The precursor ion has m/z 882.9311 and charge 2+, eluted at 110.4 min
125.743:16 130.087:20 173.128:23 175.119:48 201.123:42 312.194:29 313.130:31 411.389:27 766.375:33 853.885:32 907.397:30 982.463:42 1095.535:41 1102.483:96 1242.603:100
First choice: SLGQHFLTDESFLDR
How sure: 0.90
Modified residues: none
Calculated mass: 1763.8479 Da
Precursor error: -0.1 ppm
Intensity explained: 47%
Bond coverage: 5 of 14
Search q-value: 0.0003
Precursor neutral mass: 1763.848 Da
Stretches of unproven order: S1-L2, G3-H5, L7-D9, E10-D14
Ion assignments: 1242.603 y10 | 175.119 y1 | 201.123 b2 | 1095.535 y9 | 766.375 y6 | 173.128 a2

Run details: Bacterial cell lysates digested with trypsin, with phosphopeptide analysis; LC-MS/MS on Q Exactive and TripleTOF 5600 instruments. Sample conditions: organism: Helicobacter pylori. The protease here was trypsin.